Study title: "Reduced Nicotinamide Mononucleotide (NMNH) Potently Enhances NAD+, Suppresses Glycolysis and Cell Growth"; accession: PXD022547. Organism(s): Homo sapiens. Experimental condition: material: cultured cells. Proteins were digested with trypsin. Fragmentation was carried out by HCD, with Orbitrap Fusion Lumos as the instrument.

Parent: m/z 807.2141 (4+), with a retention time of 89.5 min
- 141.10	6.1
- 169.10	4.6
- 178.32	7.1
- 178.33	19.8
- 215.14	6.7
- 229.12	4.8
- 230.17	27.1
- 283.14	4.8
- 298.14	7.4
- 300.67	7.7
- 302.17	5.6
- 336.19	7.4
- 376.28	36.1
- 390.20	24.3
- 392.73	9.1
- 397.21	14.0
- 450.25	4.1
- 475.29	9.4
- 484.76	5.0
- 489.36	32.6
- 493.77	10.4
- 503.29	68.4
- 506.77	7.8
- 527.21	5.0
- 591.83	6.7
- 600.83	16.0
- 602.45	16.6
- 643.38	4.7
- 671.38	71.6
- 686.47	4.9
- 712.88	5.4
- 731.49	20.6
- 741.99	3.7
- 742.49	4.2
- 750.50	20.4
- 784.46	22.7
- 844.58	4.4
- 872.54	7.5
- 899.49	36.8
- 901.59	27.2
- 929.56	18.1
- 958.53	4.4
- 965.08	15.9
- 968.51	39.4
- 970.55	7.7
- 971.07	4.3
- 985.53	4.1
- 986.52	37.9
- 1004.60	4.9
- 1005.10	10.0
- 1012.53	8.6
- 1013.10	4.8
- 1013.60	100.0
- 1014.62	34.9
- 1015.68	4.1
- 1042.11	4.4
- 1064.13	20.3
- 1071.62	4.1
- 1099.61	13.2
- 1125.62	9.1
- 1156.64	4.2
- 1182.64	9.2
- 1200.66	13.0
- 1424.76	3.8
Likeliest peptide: [+229.1629]-C[+57.0215]IPALDSLTPANEDQK[+229.1629]IGIEIIK[+229.1629]
Confidence in the match: 0.99
Monoisotopic mass: 3224.8299 Da
Backbone bonds with an ion: 19 of 22
Measured neutral mass: 3224.827 Da
Residues whose order the peaks leave open: P3-A4, E13-D14, K16-I17
Fragment ions: {"int(PA-CO)": 141.10, "int(PA)": 169.10, "int(LT)": 215.14, "int(LD)": 229.12, "cleaved tag": 230.17, "int(PAN)": 283.14, "int(SLT)": 302.17, "y1+": 376.28, "b1+": 390.20, "int(PALD)": 397.21, "a2+": 475.29, "y2+": 489.36, "b2+": 503.29, "int(PANED)": 527.21, "y3+": 602.45, "a4+": 643.38, "b4+": 671.38, "y8++": 686.47, "y4+": 731.49, "y9-NH3++": 741.99, "y9-NH3++ M+1": 742.49, "y9++": 750.50, "b5+": 784.46, "y5+": 844.58, "y11++": 872.54, "b6+": 899.49, "y6+": 901.59, "y12++": 929.56, "a7+": 958.53, "y13++": 965.08, "b7-H2O+": 968.51, "b7+": 986.52, "y14-H2O++": 1004.60, "y14-NH3++": 1005.10, "y14++": 1013.60, "y15++": 1064.13, "b8+": 1099.61, "b9-H2O+": 1182.64, "b9+": 1200.66}